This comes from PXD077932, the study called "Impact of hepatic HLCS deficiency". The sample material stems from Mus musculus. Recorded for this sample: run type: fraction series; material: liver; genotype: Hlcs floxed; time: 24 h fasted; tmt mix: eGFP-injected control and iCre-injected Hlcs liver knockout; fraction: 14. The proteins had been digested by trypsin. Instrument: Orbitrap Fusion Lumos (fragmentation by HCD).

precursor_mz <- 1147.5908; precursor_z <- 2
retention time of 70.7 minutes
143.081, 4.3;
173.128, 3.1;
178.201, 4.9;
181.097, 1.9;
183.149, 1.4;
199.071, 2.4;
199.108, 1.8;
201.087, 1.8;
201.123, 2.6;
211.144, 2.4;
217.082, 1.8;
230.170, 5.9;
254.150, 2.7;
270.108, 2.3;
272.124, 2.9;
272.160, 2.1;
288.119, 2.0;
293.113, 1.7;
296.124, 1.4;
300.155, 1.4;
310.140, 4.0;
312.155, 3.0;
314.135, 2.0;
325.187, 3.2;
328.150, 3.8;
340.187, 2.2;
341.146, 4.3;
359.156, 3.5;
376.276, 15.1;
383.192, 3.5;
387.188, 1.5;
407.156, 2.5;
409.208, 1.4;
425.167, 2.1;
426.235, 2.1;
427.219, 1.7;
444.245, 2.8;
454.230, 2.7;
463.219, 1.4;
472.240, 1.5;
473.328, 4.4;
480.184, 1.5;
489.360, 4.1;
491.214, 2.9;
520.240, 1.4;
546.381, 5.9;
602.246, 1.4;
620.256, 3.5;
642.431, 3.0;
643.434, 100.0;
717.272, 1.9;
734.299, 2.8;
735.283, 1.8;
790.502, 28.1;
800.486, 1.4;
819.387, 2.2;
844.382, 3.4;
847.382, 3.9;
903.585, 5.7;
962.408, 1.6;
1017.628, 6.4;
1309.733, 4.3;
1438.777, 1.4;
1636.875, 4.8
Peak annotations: 376.276 y1 +K[TMT6plex]; 489.360 y2 +L; 546.381 y3 +G; 643.434 y4 +P; 790.502 y5 +F; 903.585 y6 +L; 1017.628 y7 +N; 1309.733 y9 +YE; 1438.777 y10 +E; 1636.875 y12 +PT; 143.081 b2 +AA; 272.124 b3 +E; 359.156 b4 +S; 472.240 b5 +L; 341.146 b4-H2O; 454.230 b5-H2O; 444.245 a5; 173.128 SL-CO internal; 181.097 PT-H2O internal; 199.071 ES-H2O internal; 199.108 PT internal; 201.087 AE internal; 201.123 SL internal; 217.082 ES internal; 254.150 SLA-H2O internal; 270.108 AES-H2O internal; 272.160 SLA internal; 288.119 AES internal; 293.113 EY internal; 296.124 DPT-H2O internal; 300.155 LAD internal; 310.140 PTE-H2O internal; 314.135 DPT internal; 328.150 PTE internal; 387.188 SLAD internal; 407.156 YEN internal; 491.214 PTEY internal; 520.240 YENL internal; 620.256 PTEYE internal; 734.299 PTEYEN internal; 230.170 cleaved tag
Sequences that fit: {"AAESLADPTEYENLFPGLK[TMT6plex]": "firm, 99%"}
Error: -0.5 ppm
Source protein: Coatomer subunit beta' (Copb2, O55029)
Residues: 784-802
Protein's organism: Mus musculus
Precursor neutral mass: 2293.167 Da